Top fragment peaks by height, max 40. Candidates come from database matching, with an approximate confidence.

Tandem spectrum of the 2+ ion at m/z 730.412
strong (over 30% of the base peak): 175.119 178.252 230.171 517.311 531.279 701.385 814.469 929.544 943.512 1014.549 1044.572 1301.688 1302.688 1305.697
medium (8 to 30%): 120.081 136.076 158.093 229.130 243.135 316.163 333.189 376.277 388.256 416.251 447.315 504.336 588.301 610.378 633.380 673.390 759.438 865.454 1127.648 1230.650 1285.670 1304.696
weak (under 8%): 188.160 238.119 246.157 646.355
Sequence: (+229.16)-WDGLLEALSAR - 99%
Modifications: a TMT 6/10/11-plex tag on the N-terminus
Monoisotopic mass: 1458.8034 Da
Intensity explained: 64%
Cleavages seen: 10 of 10
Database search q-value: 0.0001
From protein: DNA primase (dnaG, B8FTY2)
Location: 166-176
Organism: Desulfitobacterium hafniense
Measured neutral mass: 1458.809 Da
Order not fixed by the main ion series: none
Ion assignments: y1 at 175.119, y2 at 246.157, y3 at 333.189, y5 at 517.311, y6 at 646.355, y7 at 759.438, y9 at 929.544, y10 at 1044.572, b1 at 416.251, b2 at 531.279, b3 at 588.301, b4 at 701.385, b5 at 814.469, b6 at 943.512, b7 at 1014.549, y1-NH3 at 158.093, y2-NH3 at 229.130, y3-NH3 at 316.163, a1 at 388.256, a4 at 673.390, internal LE at 243.135, intact tag at 230.171

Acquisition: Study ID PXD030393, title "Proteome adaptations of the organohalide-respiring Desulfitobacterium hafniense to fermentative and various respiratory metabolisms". The sample is from Desulfitobacterium hafniense DCB-2. Recorded for this sample: strain: DCB-2; material: cells; extract: OFF-Gel peptide fraction; fraction: 01. Digestion: trypsin. Run on Orbitrap Fusion Lumos, fragmented with HCD.